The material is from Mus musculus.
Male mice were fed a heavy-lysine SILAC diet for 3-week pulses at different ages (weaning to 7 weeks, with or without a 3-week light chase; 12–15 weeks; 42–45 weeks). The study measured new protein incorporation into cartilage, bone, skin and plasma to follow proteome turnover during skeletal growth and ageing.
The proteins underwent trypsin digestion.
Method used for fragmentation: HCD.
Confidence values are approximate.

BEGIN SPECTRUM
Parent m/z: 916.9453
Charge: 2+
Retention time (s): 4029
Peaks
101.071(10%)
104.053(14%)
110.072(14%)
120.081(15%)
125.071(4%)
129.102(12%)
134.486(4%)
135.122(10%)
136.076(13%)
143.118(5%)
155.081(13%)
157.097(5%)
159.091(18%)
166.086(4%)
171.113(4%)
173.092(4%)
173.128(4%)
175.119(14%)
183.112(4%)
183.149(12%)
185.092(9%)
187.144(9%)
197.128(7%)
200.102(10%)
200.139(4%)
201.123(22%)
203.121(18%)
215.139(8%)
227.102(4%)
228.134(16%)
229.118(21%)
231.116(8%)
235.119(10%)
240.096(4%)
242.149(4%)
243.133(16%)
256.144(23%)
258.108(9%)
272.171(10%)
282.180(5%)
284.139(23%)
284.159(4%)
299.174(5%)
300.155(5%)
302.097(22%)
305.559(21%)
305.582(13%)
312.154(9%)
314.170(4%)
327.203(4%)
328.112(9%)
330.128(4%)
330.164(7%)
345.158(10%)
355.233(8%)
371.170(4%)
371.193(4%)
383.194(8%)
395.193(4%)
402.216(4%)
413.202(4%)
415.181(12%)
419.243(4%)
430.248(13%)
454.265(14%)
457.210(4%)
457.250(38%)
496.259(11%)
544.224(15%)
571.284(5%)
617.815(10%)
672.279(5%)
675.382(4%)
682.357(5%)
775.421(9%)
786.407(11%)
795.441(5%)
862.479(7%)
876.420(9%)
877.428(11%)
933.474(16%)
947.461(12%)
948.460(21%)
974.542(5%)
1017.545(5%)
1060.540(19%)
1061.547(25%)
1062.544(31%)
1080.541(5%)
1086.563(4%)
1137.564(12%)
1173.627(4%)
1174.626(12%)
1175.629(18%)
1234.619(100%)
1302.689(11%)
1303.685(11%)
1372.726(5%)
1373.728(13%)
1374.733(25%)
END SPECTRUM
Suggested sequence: LDSPWPGFFTLDGQPR (probable)
Molecular formula: C86H121N21O24; Monoisotopic mass: 1831.8893 Da; Error: -7.2 ppm; Protein match: 2-oxoglutarate dehydrogenase complex component E1 (Ogdh, Q60597); Location: 585-600; Neutral mass: 1831.876 Da; Termini: one end was not made by the enzyme
Assigned peaks:
ion	m/z
y11	1234.619
y4	457.250
y9-H2O	1062.544
a2	201.123
b2	229.118
immonium W	159.091
y8	933.474
immonium F	120.081
y1	175.119
y10	1137.564
y7	786.407
immonium Q	101.071
y2	272.171
y11++	617.815
internal TLD-H2O	312.154
internal TLD	330.164
y9	1080.541
internal SPW	371.170
b4	413.202
b4-H2O	395.193